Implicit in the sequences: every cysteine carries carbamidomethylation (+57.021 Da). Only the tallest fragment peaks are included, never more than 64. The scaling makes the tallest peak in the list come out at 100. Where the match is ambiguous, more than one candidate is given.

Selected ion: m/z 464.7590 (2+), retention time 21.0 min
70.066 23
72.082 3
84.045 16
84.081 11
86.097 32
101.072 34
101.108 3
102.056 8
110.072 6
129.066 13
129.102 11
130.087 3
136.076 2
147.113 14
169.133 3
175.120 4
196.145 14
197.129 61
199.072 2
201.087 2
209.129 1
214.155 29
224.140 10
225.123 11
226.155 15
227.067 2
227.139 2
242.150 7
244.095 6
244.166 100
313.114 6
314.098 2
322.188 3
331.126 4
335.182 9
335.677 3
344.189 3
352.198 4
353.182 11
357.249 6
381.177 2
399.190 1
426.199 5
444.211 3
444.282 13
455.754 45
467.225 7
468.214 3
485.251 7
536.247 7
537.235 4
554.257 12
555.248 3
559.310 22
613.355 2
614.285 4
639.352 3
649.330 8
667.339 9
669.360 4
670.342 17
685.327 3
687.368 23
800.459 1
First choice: QIQDSLPK (prob. 99%)
Elemental formula: C40H69N11O14
Intensity explained: 75%
Cleavages seen: 7 of 7
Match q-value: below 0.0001
Protein match: Ubiquinone biosynthesis accessory factor UbiK (ubiK, A0A6L9JMV6)
Location: 13-20
Taxon: Photorhabdus laumondii
Measured neutral mass: 927.503 Da
Fragment annotation: y2 at 244.166, parent-18^2 at 455.754, a1 at 101.072, imm L/I at 86.097, a2 at 214.155, imm P at 70.066, y6 at 687.368, y5 at 559.310, y6-17 at 670.342, imm Q-17 at 84.045, y2-18 at 226.155, y1 at 147.113, y4 at 444.282, b5-18 at 554.257, b2-17 at 225.123, y1-18 at 129.102, imm K-17 at 84.081, b3-17 at 353.182, b2-18 at 224.140, b6-18 at 667.339, y6-18^2 at 335.182, b2 at 242.150, b4-18 at 467.225, QD internal at 244.095, y3 at 357.249, QDS-18 internal at 313.114, b3-18 at 352.198, y6-18 at 669.360, QDS internal at 331.126, b4-17 at 468.214, y1-17 at 130.087, y6^2 at 344.189, IQDS internal at 444.211, y6-17^2 at 335.677, imm K at 101.108, y2-17 at 227.139, y7 at 800.459

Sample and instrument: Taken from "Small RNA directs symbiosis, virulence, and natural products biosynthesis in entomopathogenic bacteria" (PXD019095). The sample analysed here came from Photorhabdus laumondii. Protein digestion was performed with trypsin. Instrument for these spectra: Q Exactive.